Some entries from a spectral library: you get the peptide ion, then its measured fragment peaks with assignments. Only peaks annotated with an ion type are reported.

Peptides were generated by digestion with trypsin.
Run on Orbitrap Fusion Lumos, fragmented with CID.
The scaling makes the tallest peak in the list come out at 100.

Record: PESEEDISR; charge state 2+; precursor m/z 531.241
- 835.378 100 [y7]
- 522.235 53 [prec-H2O^2]
- 964.420 20 [y8]
- 375.235 17 [y3]
- 227.102 17 [b2]
- 687.245 13 [b6]
- 619.304 12 [y5]
- 199.107 10 [a2]
- 748.346 9 [y6]
- 490.261 8 [y4]
- 817.366 4 [y7-H2O]
- 443.176 4 [b4]
- 314.134 3 [b3]
- 946.414 3 [y8-H2O]
- 262.151 2 [y2]
Match confidence: confident

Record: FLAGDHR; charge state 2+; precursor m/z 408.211
- 555.263 100 [y5]
- 233.165 42 [a2]
- 261.160 28 [b2]
- 312.178 17 [y2]
- 484.226 16 [y4]
- 278.135 16 [y5^2]
- 334.677 8 [y6^2]
- 399.207 7 [prec-H2O^2]
- 332.197 6 [b3]
- 504.245 6 [b5]
- 120.081 5 [F immonium]
- 668.348 3 [y6]
- 175.119 2 [y1]
Match confidence: fairly confident